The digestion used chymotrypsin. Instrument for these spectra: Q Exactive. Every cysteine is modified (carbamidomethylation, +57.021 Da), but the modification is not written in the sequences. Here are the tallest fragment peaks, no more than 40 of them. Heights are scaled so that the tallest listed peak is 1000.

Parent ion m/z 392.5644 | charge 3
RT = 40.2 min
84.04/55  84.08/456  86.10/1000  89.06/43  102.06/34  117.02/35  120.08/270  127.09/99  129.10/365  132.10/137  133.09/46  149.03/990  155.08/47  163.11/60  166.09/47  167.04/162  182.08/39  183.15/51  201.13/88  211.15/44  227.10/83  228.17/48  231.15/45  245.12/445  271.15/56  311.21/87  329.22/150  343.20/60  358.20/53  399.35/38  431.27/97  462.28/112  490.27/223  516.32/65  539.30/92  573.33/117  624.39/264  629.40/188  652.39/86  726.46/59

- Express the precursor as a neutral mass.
  Evaluating 3 × (m/z − 1.00728) gives 1174.671 Da.

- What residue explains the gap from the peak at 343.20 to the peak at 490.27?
  Here the gap is 147.07, a match for phenylalanine (F) with its residue mass of 147.07.

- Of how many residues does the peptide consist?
  A total of 10 residues.

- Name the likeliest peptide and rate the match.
  KVDFLSKLPE
Confidence: 99%
Next best: none in contention

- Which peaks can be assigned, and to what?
  imm L/I	86.10
imm K-NH3	84.08
y2	245.12
imm F	120.08
b4	490.27
int LSK	329.22
y5	573.33
a4	462.28
int LSK-H2O	311.21
y2-H2O	227.10
b3	343.20
imm E-H2O	84.04
y3	358.20
b2	228.17
b2-NH3	211.15
imm E	102.06

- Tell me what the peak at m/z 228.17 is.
  The signal at m/z 228.17 is annotated b2: the first 2 residues (KV), charge 1+.

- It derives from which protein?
  Glutathione S-transferase class-mu 26 kDa isozyme (P08515, Schistosoma japonicum), residues 119 to 128.

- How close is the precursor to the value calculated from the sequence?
  Since the calculated m/z is 392.5605, the error works out to +9.8 ppm.

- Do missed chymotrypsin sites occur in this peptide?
  Missed cleavage count: 2; located after F4 and L5.